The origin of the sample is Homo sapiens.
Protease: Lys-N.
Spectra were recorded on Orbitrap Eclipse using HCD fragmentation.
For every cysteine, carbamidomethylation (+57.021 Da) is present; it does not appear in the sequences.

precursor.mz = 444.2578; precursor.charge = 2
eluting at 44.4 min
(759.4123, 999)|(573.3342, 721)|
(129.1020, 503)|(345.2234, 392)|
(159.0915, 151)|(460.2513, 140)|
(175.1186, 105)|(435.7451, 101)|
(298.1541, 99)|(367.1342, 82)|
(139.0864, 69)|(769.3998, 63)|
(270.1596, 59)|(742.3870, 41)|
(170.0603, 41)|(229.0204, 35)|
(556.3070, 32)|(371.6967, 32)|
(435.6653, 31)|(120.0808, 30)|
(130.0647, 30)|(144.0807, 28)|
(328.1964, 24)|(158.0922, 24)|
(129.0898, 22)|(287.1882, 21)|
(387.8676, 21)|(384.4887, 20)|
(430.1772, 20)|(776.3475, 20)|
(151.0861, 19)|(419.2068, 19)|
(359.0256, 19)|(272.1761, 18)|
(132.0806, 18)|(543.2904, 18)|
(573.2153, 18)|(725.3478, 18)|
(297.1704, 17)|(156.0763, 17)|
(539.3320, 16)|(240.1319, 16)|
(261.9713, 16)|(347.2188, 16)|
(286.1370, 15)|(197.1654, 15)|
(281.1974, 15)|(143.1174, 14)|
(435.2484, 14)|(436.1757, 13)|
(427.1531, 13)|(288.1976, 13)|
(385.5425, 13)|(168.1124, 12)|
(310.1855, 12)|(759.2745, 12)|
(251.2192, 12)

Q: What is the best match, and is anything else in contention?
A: KWLDGIR
Assignment confidence: very likely
Not ruled out: KWIDGRL (long shot)
Another sequence also explains some of the peaks.

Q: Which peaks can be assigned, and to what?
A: {"y1-17": 158.0922, "imm. W": 159.0915, "y1": 175.1186, "int(LDG)": 286.1370, "a2": 287.1882, "b2-18": 297.1704, "b2-17": 298.1541, "y3-17": 328.1964, "y3": 345.2234, "y6-17^2+": 371.6967, "precursor-18^2+": 435.2484, "precursor-17^2+": 435.7451, "y4": 460.2513, "b4": 543.2904, "y5-17": 556.3070, "y5": 573.3342, "y6-17": 742.3870, "y6": 759.4123}